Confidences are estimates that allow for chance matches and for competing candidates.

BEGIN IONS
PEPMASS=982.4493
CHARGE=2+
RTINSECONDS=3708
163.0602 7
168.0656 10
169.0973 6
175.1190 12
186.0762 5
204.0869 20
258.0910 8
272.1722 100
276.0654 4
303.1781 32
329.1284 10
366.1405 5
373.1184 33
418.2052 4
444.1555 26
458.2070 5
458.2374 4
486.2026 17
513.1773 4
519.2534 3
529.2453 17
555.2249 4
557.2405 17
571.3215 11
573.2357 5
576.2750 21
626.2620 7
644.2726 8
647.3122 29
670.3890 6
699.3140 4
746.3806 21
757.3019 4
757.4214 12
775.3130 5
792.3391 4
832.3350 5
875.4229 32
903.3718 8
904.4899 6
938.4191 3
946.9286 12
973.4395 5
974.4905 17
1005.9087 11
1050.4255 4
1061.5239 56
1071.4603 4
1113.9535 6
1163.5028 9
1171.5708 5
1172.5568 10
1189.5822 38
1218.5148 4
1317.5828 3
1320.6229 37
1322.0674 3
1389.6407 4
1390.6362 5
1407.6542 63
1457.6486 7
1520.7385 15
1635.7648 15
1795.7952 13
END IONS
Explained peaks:
1407.65  y(14)
1061.52  y(11)
1189.58  y(12)
1320.62  y(13)
373.12  int. PC(+57.02)D
303.18  y(3)
875.42  y(9)
647.31  y(7)
444.16  b(4)
576.28  y(6)
746.38  y(8)
486.20  int. PC(+57.02)DL
529.25  a(5)
557.24  b(5)
974.49  y(10)
1635.76  y(16)
1520.74  y(15)
1795.80  y(17)
175.12  y(1)
946.93  y(18)++
329.13  b(3)
1172.56  y(12)-NH3
644.27  b(6)
258.09  int. PC(+57.02)
903.37  b(8)
626.26  b(6)-H2O
169.10  b(2)
775.31  b(7)
973.44  p-H2O++
1171.57  y(12)-H2O
573.24  int. PC(+57.02)DLS
1390.64  y(14)-NH3
757.30  b(7)-H2O
1389.64  y(14)-H2O
418.21  y(4)
1218.51  b(11)
276.07  int. C(+57.02)D
1071.46  b(10)-H2O
938.42  y(18)-NH3++
519.25  y(5)
1317.58  b(12)
Match: APC(+57.02)DLSMQSVEVAGTDGAR
Reliability: high
Chemical formula: C78H130N24O31S2; Precursor error: +3.3 ppm; Bonds covered: 17 of 18; Neutral mass: 1962.884 Da

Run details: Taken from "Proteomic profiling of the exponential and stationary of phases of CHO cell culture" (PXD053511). Biological source: Cricetulus griseus. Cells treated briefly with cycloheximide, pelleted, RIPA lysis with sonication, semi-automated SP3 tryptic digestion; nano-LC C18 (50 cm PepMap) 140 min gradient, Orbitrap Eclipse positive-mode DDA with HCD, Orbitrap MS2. Sample conditions: strain: CHO-K1GS (non-antibody producing); material: cell pellet; medium: CD FortiCHO with 4 mM L-glutamine; treatment: cycloheximide before harvest; dose: 100 µg/ml for 5 min; time: 96 h (exponential phase). Proteolysis: trypsin. Tandem mass spectra were obtained on Orbitrap Eclipse by means of HCD fragmentation.